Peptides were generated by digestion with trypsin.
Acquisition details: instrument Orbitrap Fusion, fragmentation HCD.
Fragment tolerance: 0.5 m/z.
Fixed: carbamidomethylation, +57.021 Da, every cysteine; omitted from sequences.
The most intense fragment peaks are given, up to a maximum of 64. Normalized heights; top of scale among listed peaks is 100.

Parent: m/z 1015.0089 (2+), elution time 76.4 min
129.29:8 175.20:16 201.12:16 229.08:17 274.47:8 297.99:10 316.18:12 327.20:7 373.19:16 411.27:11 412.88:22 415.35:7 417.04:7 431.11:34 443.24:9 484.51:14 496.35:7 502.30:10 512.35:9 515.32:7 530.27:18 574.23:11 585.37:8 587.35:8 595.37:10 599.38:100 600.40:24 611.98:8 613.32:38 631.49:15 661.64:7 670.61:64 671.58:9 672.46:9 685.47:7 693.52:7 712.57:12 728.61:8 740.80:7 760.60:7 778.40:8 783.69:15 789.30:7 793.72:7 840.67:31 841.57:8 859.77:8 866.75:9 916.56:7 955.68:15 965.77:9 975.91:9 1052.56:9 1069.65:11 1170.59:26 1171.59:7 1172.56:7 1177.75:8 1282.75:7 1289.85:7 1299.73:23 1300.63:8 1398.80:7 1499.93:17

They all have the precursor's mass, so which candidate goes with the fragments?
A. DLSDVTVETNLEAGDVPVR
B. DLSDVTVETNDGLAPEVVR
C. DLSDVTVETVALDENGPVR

Option B: DLSDVTVETNDGLAPEVVR. In terms of matched b and y ions, the counts are 15 for A, 21 for B and 15 for C.

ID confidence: high
Peaks accounted for: [(175.20, "y1 +R"), (274.47, "y2 +V"), (373.19, "y3 +V"), (599.38, "y5 +PE"), (670.61, "y6 +A"), (783.69, "y7 +L"), (840.67, "y8 +G"), (955.68, "y9 +D"), (1069.65, "y10 +N"), (1170.59, "y11 +T"), (1299.73, "y12 +E"), (1398.80, "y13 +V"), (1499.93, "y14 +T"), (229.08, "b2 +DL"), (316.18, "b3 +S"), (431.11, "b4 +D"), (530.27, "b5 +V"), (631.49, "b6 +T"), (484.51, "y4-H2O"), (1052.56, "y10-NH3"), (1282.75, "y12-NH3"), (512.35, "b5-H2O"), (613.32, "b6-H2O"), (712.57, "b7-H2O"), (1172.56, "b11-NH3"), (201.12, "a2"), (502.30, "y4 or a5"), (600.40, "y5 M+1"), (671.58, "y6 M+1"), (1300.63, "y12 M+1")]